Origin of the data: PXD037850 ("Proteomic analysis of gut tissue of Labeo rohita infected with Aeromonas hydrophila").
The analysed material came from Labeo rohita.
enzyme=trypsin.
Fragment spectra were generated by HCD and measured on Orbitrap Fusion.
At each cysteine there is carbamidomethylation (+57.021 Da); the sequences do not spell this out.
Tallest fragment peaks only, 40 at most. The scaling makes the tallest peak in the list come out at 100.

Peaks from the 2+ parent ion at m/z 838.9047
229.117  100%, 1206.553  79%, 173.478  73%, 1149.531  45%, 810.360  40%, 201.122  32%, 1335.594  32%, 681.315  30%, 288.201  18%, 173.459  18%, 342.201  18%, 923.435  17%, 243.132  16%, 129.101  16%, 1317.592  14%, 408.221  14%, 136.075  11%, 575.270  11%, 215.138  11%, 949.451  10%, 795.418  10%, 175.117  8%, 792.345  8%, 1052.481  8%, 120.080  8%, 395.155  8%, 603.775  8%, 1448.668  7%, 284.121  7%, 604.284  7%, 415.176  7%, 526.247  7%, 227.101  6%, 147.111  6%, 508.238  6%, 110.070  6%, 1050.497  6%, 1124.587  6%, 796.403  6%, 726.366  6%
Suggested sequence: VEIEGPEIEGSEGGFK
P(correct): 99%
Next best: none in contention
Theoretical neutral mass: 1675.7941 Da; Error: +0.4 ppm; Share of listed intensity explained: 73%; Cleavages seen: 10 of 15; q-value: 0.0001; From protein: Neuroblast differentiation-associated AHNAK isoform X1 (ROHU_014471, A0A498NSX2); Location: 1255-1270; Taxon: Labeo rohita; Precursor neutral mass: 1675.795 Da; Residues the ladder does not order: V1-E2, G10-E12, G13-F15
Peak identities:
229.117  100% (b2), 1206.553  79% (y12), 173.478  73% (?), 1149.531  45% (y11), 810.360  40% (y8), 201.122  32% (a2), 1335.594  32% (y13), 681.315  30% (y7), 288.201  18% (?), 173.459  18% (?), 342.201  18% (b3), 923.435  17% (y9), 243.132  16% (internal EI), 129.101  16% (y1-H2O), 1317.592  14% (y13-H2O), 408.221  14% (y4), 136.075  11% (?), 575.270  11% (y11++), 215.138  11% (internal EI-CO), 949.451  10% (?), 795.418  10% (?), 175.117  8% (?), 792.345  8% (y8-H2O), 1052.481  8% (y10), 120.080  8% (Imm-F), 395.155  8% (?), 603.775  8% (y12++), 1448.668  7% (y14), 284.121  7% (internal EGP), 604.284  7% (?), 415.176  7% (?), 526.247  7% (internal PEIEG), 227.101  6% (internal PE), 147.111  6% (y1), 508.238  6% (?), 110.070  6% (?), 1050.497  6% (?), 1124.587  6% (?), 796.403  6% (?), 726.366  6% (?)